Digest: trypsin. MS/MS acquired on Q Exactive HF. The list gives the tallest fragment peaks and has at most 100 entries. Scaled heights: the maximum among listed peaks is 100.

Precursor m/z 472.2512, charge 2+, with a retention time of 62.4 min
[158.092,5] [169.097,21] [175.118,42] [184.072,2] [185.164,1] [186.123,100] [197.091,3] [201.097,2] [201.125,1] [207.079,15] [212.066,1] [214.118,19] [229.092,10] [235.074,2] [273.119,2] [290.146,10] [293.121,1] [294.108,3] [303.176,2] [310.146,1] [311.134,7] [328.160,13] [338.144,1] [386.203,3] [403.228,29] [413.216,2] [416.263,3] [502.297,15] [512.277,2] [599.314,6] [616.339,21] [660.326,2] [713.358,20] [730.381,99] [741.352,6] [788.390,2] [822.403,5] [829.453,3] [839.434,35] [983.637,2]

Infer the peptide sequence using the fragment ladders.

The precursor sits at m/z 472.2512 with charge 2+, so the neutral mass is 942.488 Da.

From a start of water plus a proton (19.018), the y ions read from the C-terminal end:
y1 175.118: +156.100 = R
y2 290.146: +115.028 = D
y3 403.228: +113.082 = L/I
y4 502.297: +99.069 = V
y5 616.339: +114.042 = N
y6 730.381: +114.042 = N
y7 829.453: +99.072 = V
MH+ minus the last y ion: 114.04 = N

Reading the b ions from the N-terminus, with a proton (1.007) as the start:
b2 214.118: +213.111 = possibly G + R, or N + V
b3 328.160: +114.042 = N

The peptide matched here is NVNNVLDR; its mass is calculated as 942.488 Da. Note that the steps do not separate L from I.

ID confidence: 0.99
Peak labels:
186.12,a2
730.38,y6
175.12,y1
403.23,y3
616.34,y5
713.36,y6-17
214.12,b2
502.30,y4
328.16,b3
229.09,NN internal
290.15,y2
311.13,b3-17
599.31,y5-17
158.09,y1-17
386.20,y3-17
829.45,y7
197.09,b2-17
201.10,NN-28 internal
273.12,y2-17
310.15,b3-18